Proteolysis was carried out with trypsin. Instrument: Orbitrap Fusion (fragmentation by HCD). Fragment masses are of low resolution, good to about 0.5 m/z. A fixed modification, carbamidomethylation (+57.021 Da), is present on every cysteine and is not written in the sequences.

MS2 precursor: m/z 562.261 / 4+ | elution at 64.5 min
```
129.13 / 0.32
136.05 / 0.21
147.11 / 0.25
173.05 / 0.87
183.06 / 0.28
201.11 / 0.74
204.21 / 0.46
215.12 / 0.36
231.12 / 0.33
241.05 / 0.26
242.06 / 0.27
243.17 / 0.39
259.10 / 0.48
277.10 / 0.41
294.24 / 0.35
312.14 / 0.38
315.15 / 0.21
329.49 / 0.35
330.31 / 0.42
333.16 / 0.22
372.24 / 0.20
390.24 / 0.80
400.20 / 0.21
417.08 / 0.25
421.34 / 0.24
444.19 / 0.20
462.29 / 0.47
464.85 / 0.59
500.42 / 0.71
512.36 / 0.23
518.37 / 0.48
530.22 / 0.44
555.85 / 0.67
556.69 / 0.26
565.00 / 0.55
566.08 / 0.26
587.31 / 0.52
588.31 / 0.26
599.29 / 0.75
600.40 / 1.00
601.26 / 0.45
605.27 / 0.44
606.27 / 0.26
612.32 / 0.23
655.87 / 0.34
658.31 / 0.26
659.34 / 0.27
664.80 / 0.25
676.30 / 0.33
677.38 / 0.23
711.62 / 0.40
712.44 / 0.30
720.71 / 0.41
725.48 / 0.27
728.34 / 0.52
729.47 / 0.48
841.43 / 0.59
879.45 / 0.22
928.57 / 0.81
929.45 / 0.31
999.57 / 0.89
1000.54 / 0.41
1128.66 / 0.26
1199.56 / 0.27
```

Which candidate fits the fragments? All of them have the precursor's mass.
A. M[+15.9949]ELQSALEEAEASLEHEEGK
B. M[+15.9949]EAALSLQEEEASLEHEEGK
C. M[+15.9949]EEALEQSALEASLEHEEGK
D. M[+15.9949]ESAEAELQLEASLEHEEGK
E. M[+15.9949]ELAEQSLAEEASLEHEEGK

A, M[+15.9949]ELQSALEEAEASLEHEEGK. Count the b and y ions that match: 26 for A, 17 for B, 17 for C, 17 for D and 19 for E.

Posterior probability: 0.99
Explained peaks:
m/z 129.13: y1-H2O
m/z 147.11: y1
m/z 204.21: y2
m/z 259.10: b2-H2O
m/z 277.10: b2
m/z 315.15: y3-H2O
m/z 333.16: y3
m/z 372.24: b3-H2O
m/z 390.24: b3
m/z 421.34: y7^2+
m/z 462.29: y4
m/z 464.85: y8^2+
m/z 518.37: b4
m/z 565.00: y10^2+
m/z 587.31: b5-H2O
m/z 599.29: y5
m/z 600.40: y11^2+
m/z 605.27: b5
m/z 658.31: b6-H2O
m/z 659.34: b6-NH3
m/z 664.80: y12^2+
m/z 676.30: b6
m/z 728.34: y6
m/z 841.43: y7
m/z 928.57: y8
m/z 929.45: y8 isotope
m/z 999.57: y9
m/z 1000.54: y9 isotope
m/z 1128.66: y10
m/z 1199.56: y11